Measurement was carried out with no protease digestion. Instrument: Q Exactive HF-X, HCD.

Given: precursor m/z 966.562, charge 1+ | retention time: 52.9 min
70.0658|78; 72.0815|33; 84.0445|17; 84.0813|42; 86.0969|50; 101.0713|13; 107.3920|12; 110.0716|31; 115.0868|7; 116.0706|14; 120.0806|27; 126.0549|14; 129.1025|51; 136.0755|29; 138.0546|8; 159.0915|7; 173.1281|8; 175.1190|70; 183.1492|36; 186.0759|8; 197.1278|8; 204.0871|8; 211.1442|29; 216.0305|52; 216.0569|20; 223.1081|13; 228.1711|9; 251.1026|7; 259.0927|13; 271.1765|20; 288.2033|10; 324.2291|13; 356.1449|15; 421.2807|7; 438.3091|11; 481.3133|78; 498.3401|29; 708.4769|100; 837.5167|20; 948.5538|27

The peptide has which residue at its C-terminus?
Arginine (R).

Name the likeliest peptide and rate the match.
  EEPIPILR (confidence 99%)

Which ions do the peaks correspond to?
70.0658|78 imm. P; 72.0815|33 ?; 84.0445|17 imm. E-H2O; 84.0813|42 ?; 86.0969|50 imm. L/I; 101.0713|13 ?; 107.3920|12 ?; 110.0716|31 ?; 115.0868|7 ?; 116.0706|14 ?; 120.0806|27 ?; 126.0549|14 ?; 129.1025|51 ?; 136.0755|29 ?; 138.0546|8 ?; 159.0915|7 ?; 173.1281|8 ?; 175.1190|70 y1; 183.1492|36 internal-PI-CO; 186.0759|8 ?; 197.1278|8 ?; 204.0871|8 ?; 211.1442|29 internal-PI; 216.0305|52 ?; 216.0569|20 ?; 223.1081|13 ?; 228.1711|9 ?; 251.1026|7 ?; 259.0927|13 b2; 271.1765|20 ?; 288.2033|10 y2; 324.2291|13 internal-IPI; 356.1449|15 b3; 421.2807|7 internal-PIPI; 438.3091|11 ?; 481.3133|78 y4-NH3; 498.3401|29 y4; 708.4769|100 y6; 837.5167|20 y7; 948.5538|27 parent-H2O

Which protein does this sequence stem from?
Uncharacterized protein (HERILL_LOCUS130, A0A7R8U9P2), residues 18 to 25.

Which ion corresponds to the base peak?
The ion y6 gives the peak at m/z 708.4769; it corresponds to the last 6 residues (PIPILR), charge 1+.